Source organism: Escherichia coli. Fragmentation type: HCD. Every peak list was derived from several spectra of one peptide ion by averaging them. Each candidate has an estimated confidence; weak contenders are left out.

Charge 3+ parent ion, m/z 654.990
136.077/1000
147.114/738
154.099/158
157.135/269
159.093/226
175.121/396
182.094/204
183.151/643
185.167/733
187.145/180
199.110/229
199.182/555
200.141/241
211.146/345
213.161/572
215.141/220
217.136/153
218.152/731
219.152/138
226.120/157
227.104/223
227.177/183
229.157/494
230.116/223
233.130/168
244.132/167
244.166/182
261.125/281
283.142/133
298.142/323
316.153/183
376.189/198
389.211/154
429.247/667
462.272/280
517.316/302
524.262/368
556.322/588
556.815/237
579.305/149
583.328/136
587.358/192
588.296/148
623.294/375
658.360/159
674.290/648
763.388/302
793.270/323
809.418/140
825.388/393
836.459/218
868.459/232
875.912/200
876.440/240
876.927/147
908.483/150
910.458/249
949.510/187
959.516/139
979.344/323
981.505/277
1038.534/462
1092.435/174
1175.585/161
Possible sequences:
1) VLTPDDFHGENYISLSR, 90%
Modified residues: none
Explained intensity: 24%
Assignments:
175.121 y1 +R
462.272 y4 +SLS
981.505 y8
1038.534 y9 +G
1175.585 y10 +H
588.296 y10++
825.388 y14++
875.912 y15++ +T
213.161 b2 +VL
185.167 a2
136.077 immonium Y